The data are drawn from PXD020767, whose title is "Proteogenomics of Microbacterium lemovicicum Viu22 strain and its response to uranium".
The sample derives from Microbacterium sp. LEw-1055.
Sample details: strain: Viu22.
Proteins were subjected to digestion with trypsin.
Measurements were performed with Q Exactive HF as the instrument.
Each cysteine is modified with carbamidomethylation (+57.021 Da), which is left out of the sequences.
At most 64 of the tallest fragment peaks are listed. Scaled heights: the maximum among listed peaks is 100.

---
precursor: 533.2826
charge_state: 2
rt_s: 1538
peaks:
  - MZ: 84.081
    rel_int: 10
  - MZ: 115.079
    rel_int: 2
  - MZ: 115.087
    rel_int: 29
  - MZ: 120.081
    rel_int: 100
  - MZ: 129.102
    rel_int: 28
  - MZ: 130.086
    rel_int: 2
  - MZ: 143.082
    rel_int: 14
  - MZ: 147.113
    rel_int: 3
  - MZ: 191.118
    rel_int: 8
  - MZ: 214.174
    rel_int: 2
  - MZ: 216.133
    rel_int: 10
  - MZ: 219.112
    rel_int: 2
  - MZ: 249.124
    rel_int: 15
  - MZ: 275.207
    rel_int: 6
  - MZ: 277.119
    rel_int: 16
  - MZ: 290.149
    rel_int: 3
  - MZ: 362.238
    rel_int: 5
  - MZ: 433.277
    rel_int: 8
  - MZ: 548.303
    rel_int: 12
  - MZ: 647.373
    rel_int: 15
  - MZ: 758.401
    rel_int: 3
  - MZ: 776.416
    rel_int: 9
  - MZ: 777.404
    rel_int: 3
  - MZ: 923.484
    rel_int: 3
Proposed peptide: AAFEVDASKK (confident)
Modified residues: none; Elemental formula: C47H76N12O16; Intensity explained: 98%
Fragment ions:
imm K-NH3: 84.08
a2: 115.09
imm F: 120.08
y1-H2O: 129.10
y1-NH3: 130.09
b2: 143.08
y1: 147.11
int(AF-CO): 191.12
int(SK): 216.13
int(AF): 219.11
int(FE-CO): 249.12
y2: 275.21
int(FE): 277.12
b3: 290.15
y3: 362.24
y4: 433.28
y5: 548.30
y6: 647.37
y7-H2O: 758.40
y7: 776.42
y8: 923.48